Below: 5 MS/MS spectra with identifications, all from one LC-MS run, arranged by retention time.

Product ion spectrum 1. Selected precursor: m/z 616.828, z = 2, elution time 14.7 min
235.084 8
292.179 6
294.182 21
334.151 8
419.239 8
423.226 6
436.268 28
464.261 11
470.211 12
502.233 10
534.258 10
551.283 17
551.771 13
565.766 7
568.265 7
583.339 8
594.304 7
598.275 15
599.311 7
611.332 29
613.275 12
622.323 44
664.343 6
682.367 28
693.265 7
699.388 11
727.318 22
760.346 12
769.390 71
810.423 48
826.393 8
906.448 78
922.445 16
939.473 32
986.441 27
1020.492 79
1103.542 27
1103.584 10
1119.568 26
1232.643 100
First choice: LVNHFAQEFK (99%)
Mods: none
Assigned peaks:
235.084 8 none
292.179 6 none
294.182 21 y2
334.151 8 none
419.239 8 none
423.226 6 y3
436.268 28 a4
464.261 11 b4
470.211 12 none
502.233 10 y8-NH3^2
534.258 10 y4-NH3
551.283 17 y4
551.771 13 y9-NH3^2
565.766 7 none
568.265 7 none
583.339 8 a5
594.304 7 b5-NH3
598.275 15 none
599.311 7 none
611.332 29 b5
613.275 12 none
622.323 44 y5
664.343 6 none
682.367 28 b6
693.265 7 none
699.388 11 none
727.318 22 none
760.346 12 none
769.390 71 y6
810.423 48 b7
826.393 8 none
906.448 78 y7
922.445 16 b8-NH3
939.473 32 b8
986.441 27 none
1020.492 79 y8
1103.542 27 none
1103.584 10 none
1119.568 26 y9
1232.643 100 precursor

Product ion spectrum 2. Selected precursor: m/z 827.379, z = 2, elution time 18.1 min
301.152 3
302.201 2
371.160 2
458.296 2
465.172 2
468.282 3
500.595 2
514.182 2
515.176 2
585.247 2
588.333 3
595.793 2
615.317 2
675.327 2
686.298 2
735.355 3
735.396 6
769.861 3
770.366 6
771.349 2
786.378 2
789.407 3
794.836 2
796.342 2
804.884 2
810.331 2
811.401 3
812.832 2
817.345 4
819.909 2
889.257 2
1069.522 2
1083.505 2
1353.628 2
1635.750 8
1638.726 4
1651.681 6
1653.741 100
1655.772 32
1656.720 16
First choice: DGPDEAGNYFMRPGK (90%)
Mods: none
Assigned peaks:
301.152 3 none
302.201 2 none
371.160 2 none
458.296 2 none
465.172 2 none
468.282 3 none
500.595 2 none
514.182 2 b5
515.176 2 none
585.247 2 none
588.333 3 y5
595.793 2 none
615.317 2 none
675.327 2 none
686.298 2 none
735.355 3 none
735.396 6 y6
769.861 3 y14^2
770.366 6 none
771.349 2 none
786.378 2 none
789.407 3 none
794.836 2 none
796.342 2 none
804.884 2 none
810.331 2 none
811.401 3 none
812.832 2 none
817.345 4 none
819.909 2 none
889.257 2 none
1069.522 2 y9
1083.505 2 none
1353.628 2 none
1635.750 8 none
1638.726 4 none
1651.681 6 none
1653.741 100 precursor
1655.772 32 none
1656.720 16 none

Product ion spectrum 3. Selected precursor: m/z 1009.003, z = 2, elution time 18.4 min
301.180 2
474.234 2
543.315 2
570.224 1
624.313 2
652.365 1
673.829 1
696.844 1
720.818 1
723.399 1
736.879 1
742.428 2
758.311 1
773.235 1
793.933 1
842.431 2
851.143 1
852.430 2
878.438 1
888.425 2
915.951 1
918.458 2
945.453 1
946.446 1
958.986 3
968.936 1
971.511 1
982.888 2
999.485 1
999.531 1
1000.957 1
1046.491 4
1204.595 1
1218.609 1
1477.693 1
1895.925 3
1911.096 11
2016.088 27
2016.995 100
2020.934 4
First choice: VTDKVEEAVTGQGPSWADK (90%)
Mods: none
Assigned peaks:
301.180 2 none
474.234 2 none
543.315 2 b5
570.224 1 none
624.313 2 none
652.365 1 none
673.829 1 none
696.844 1 none
720.818 1 none
723.399 1 none
736.879 1 none
742.428 2 none
758.311 1 none
773.235 1 none
793.933 1 none
842.431 2 y16-H2O^2
851.143 1 none
852.430 2 none
878.438 1 b17^2
888.425 2 y8
915.951 1 none
918.458 2 none
945.453 1 y9
946.446 1 none
958.986 3 none
968.936 1 none
971.511 1 b9
982.888 2 none
999.485 1 none
999.531 1 none
1000.957 1 none
1046.491 4 y10
1204.595 1 none
1218.609 1 none
1477.693 1 none
1895.925 3 none
1911.096 11 none
2016.088 27 none
2016.995 100 precursor
2020.934 4 none

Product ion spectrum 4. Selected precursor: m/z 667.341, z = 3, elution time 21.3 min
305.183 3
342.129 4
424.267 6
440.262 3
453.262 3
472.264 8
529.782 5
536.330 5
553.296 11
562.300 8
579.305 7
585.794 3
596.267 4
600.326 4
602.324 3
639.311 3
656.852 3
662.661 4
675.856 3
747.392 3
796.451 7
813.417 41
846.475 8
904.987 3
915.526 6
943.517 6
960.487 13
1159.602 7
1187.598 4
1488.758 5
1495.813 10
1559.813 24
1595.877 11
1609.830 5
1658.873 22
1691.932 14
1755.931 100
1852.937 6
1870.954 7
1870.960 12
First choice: [+42.0106]-SDPVARPM[+15.9949]KFPYTFSAK (98%)
Mods: acetylation on the N-terminus and oxidation on M8
Assigned peaks:
305.183 3 y3
342.129 4 b3
424.267 6 PVAR internal
440.262 3 none
453.262 3 none
472.264 8 none
529.782 5 none
536.330 5 none
553.296 11 y5
562.300 8 none
579.305 7 none
585.794 3 b10-NH3^2
596.267 4 none
600.326 4 none
602.324 3 none
639.311 3 none
656.852 3 none
662.661 4 none
675.856 3 none
747.392 3 b7-H2O
796.451 7 none
813.417 41 y7
846.475 8 none
904.987 3 none
915.526 6 none
943.517 6 none
960.487 13 y8
1159.602 7 a10
1187.598 4 b10
1488.758 5 y12
1495.813 10 y13-CH4SO
1559.813 24 y13
1595.877 11 none
1609.830 5 none
1658.873 22 y14
1691.932 14 y15-CH4SO
1755.931 100 y15
1852.937 6 y16-H2O
1870.954 7 y16
1870.960 12 none

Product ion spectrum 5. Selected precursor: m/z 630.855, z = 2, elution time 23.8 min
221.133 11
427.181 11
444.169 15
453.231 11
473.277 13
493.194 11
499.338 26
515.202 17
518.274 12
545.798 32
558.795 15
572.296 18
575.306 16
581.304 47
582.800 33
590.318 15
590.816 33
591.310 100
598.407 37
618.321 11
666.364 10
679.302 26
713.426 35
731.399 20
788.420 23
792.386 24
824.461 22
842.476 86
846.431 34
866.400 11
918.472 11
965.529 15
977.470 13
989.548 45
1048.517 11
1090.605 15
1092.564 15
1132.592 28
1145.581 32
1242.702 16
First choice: GITFEDVRVPK (99%)
Mods: none
Assigned peaks:
221.133 11 none
427.181 11 none
444.169 15 none
453.231 11 none
473.277 13 none
493.194 11 TFED internal
499.338 26 y4
515.202 17 none
518.274 12 none
545.798 32 y9^2
558.795 15 none
572.296 18 none
575.306 16 none
581.304 47 none
582.800 33 none
590.318 15 none
590.816 33 none
591.310 100 none
598.407 37 y5
618.321 11 none
666.364 10 none
679.302 26 none
713.426 35 y6
731.399 20 none
788.420 23 none
792.386 24 none
824.461 22 y7-H2O
842.476 86 y7
846.431 34 none
866.400 11 none
918.472 11 b8
965.529 15 none
977.470 13 none
989.548 45 y8
1048.517 11 none
1090.605 15 y9
1092.564 15 none
1132.592 28 none
1145.581 32 none
1242.702 16 none

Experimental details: The digestion used trypsin. Tandem mass spectra were obtained on timsTOF Pro.